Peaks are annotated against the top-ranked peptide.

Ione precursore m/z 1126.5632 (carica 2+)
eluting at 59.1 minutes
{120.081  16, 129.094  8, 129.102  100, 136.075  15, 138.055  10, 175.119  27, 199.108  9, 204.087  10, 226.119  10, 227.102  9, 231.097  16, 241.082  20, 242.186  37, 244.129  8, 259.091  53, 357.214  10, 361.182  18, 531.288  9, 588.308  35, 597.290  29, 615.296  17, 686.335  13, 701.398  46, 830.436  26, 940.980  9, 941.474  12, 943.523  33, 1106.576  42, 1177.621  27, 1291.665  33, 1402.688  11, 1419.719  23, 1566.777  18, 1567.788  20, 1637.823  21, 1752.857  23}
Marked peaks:
175.119  y1
361.182  y3
531.288  y5
588.308  y6
701.398  y7
830.436  y8
943.523  y9
1106.576  y10
1177.621  y11
1291.665  y12
1419.719  y13
1566.777  y14
1637.823  y15
1752.857  y16
940.980  y17++
259.091  b2
615.296  b5
686.335  b6
1402.688  y13-NH3
241.082  b2-H2O
597.290  b5-H2O
231.097  a2
242.186  int(LK)
244.129  int(KD)
357.214  int(LKD)
120.081  Imm-F
136.075  Imm-Y
941.474  y17++ isotope
1567.788  y14 isotope
Sequence: EELKDAFQNAYLELGGLGER
P(correct): 99%
Lower-ranked matches: none
Formula: C99H154N26O34
Share of listed intensity explained: 81%
Backbone bonds with an ion: 16 of 19
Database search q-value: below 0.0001
From protein: Sodium/potassium-transporting ATPase subunit alpha-1 (Atp1a1, Q8VDN2)
Protein's organism: Mus musculus
Peptide ends: one end was not made by the enzyme

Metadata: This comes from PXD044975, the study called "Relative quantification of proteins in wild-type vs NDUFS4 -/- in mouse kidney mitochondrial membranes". The sample originates from Mus musculus. Sample details: material: kidney mitochondrial membranes; genotype: wild type; health: healthy; time: age 4-5 weeks. The protease used was trypsin. Measured on Q Exactive HF (HCD).